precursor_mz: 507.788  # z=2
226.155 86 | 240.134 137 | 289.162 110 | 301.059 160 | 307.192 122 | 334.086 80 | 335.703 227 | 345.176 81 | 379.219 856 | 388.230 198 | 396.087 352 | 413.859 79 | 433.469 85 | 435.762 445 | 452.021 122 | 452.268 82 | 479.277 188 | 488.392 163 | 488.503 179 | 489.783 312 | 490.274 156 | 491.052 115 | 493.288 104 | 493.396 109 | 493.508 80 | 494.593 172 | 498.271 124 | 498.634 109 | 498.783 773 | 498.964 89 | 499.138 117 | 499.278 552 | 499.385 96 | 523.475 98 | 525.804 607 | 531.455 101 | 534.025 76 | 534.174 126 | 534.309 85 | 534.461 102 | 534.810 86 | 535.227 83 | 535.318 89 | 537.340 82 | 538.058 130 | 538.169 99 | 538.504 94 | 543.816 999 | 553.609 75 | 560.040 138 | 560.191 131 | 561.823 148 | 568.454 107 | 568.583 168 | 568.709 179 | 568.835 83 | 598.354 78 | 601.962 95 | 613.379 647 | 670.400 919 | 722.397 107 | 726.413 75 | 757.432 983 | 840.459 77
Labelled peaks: 289.162 (y2 +NR) | 388.230 (y3 +V) | 613.379 (y5 +PK) | 307.192 (y5²⁺) | 670.400 (y6 +G) | 335.703 (y6²⁺) | 757.432 (y7 +S) | 379.219 (y7²⁺) | 435.762 (y8²⁺ +I) | 479.277 (y9²⁺ +S) | 345.176 (b4) | 726.413 (b8) | 840.459 (b9 +N) | 240.134 (b3-H2O) | 498.783 (p-H2O²⁺) | 499.278 (p-NH3²⁺) | 226.155 (PK internal)
Call: GSISGPKVNR (prob. 99%)
PTMs: none | Molecular formula: C42H75N15O14 | Share of listed intensity explained: 48% | Bonds covered: 8 of 9 | Protein match: Solute carrier family 12 member 1 (SLC12A1, Q13621) | Position in protein: 119-128 | Precursor neutral mass: 1013.561 Da | Residues whose order the peaks leave open: P6-K7

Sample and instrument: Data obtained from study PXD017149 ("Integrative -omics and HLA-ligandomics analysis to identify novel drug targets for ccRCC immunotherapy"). Origin (species): Homo sapiens. Conditions of this sample: material: non-tumor kidney tissue; clinical group: non-tumor tissue of ccRCC patient. Keep in mind that nobody digested this sample with a protease before measuring it. Note that the data were acquired on LTQ Orbitrap with CID fragmentation.